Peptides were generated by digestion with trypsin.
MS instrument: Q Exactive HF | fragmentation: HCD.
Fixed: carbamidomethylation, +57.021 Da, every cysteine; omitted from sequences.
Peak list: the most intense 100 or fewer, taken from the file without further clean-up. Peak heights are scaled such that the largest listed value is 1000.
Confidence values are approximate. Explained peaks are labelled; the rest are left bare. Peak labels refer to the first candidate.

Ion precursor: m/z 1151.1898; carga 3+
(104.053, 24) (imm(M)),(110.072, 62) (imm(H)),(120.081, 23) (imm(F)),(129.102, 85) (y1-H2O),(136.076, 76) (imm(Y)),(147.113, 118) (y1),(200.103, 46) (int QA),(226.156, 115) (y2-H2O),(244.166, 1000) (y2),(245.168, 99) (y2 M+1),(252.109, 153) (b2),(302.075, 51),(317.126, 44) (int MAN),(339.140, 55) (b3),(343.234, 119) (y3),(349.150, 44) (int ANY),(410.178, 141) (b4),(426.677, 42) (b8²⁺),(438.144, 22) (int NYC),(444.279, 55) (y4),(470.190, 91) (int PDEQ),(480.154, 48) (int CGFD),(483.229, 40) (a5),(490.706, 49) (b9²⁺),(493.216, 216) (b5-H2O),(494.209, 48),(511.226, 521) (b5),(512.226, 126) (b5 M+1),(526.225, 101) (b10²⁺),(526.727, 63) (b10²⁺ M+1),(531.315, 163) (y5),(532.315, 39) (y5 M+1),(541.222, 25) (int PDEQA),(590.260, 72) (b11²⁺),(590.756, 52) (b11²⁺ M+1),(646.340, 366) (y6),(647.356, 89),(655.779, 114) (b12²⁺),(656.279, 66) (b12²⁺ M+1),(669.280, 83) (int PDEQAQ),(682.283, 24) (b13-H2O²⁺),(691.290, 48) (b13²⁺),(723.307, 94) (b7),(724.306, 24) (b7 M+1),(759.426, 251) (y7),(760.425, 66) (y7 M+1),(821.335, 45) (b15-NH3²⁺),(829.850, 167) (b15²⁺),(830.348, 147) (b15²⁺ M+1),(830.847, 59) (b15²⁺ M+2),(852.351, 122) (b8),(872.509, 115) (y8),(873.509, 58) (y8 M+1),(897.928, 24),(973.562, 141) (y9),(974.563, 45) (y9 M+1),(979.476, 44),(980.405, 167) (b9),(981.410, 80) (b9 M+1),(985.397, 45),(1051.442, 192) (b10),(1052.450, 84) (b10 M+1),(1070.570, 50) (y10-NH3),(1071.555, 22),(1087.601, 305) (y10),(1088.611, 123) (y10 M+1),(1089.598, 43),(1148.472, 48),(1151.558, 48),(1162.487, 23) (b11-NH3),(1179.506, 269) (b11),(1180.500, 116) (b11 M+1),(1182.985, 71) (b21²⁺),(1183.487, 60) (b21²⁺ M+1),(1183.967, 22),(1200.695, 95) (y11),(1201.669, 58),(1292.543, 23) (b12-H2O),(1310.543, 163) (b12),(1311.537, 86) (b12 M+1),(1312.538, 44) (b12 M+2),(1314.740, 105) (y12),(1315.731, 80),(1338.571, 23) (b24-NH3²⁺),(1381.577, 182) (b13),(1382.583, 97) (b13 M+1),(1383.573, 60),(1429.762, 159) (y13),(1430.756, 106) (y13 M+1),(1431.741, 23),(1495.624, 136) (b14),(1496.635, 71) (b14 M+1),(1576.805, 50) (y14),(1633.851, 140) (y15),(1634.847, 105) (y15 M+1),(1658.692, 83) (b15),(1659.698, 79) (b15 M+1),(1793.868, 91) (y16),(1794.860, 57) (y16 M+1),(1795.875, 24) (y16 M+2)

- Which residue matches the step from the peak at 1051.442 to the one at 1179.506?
  The gap amounts to 128.064; the matching residue is glutamine (Q) at residue mass 128.059.

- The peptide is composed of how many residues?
  Its length is 31 residues.

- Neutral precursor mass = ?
  Computed: 3450.548 Da. Method: (m/z − 1.00728) × 3.

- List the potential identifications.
  HNSATPDEQAQMANYCGFDNLNTLIDSTVPK (99%)